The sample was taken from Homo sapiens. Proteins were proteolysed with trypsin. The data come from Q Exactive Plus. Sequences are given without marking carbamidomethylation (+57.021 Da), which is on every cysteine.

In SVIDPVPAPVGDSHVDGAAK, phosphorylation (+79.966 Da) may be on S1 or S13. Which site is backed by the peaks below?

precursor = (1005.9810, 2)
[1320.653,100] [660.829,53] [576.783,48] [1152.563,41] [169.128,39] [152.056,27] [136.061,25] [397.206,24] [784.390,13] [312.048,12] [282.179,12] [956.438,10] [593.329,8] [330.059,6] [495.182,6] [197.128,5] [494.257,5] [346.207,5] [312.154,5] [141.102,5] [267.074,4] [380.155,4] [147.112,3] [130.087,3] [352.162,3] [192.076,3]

S[+79.9663]VIDPVPAPVGDSHVDGAAK, with S1 as the site. Take y12 2+ at 576.783, y14 2+ at 660.829 and y14 at 1320.653: this evidence fits S1 and not S13.

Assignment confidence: 99%
Peak assignments: 147.112 = y1, 346.207 = y4, 784.390 = y8, 1152.563 = y12, 576.783 = y12 2+, 1320.653 = y14, 660.829 = y14 2+, 267.074 = b2, 380.155 = b3, 495.182 = b4, 956.438 = b9, 130.087 = y1-NH3, 282.179 = b3-H3PO4, 397.206 = b4-H3PO4, 494.257 = b5-H3PO4, 593.329 = b6-H3PO4, 352.162 = a3, 197.128 = internal-PV, 312.154 = internal-DPV